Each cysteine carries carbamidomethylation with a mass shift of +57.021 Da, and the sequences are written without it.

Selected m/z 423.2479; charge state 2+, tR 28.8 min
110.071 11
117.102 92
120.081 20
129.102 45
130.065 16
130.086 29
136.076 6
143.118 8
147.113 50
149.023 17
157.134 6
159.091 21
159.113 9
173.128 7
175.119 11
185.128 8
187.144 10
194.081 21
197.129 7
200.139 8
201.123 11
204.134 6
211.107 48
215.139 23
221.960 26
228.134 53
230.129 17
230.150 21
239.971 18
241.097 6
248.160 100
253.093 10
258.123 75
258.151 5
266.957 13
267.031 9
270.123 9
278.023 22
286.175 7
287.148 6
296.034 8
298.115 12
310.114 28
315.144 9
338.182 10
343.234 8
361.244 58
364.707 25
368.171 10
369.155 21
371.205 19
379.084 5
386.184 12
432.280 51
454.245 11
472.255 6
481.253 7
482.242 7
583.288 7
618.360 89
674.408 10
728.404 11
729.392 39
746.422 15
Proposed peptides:
1) VQWALTK - 99%
Modifications: none
Elemental formula: C40H64N10O10
Calculated monoisotopic mass: 844.4807 Da
Explained intensity: 64%
Precursor neutral mass: 844.481 Da
Stretches of unproven order: none
Ions assigned: 147.113 (y1); 248.160 (y2); 361.244 (y3); 432.280 (y4); 618.360 (y5); 746.422 (y6); 228.134 (b2); 129.102 (y1-H2O); 130.086 (y1-NH3); 230.150 (y2-H2O); 343.234 (y3-H2O); 728.404 (y6-H2O); 729.392 (y6-NH3); 364.707 (y6-H2O++); 211.107 (b2-NH3); 200.139 (a2); 157.134 (int. AL-CO); 185.128 (int. AL); 187.144 (int. LT-CO); 197.129 (int. LT-H2O); 215.139 (int. LT); 230.129 (int. WA-CO); 258.123 (int. WA); 286.175 (int. ALT); 287.148 (int. QW-CO); 315.144 (int. QW); 371.205 (int. WAL); 386.184 (int. QWA); 472.255 (int. WALT); 159.091 (W immonium)

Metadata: Proteolysis was carried out with trypsin. The instrument was Q Exactive, and the fragmentation method was HCD.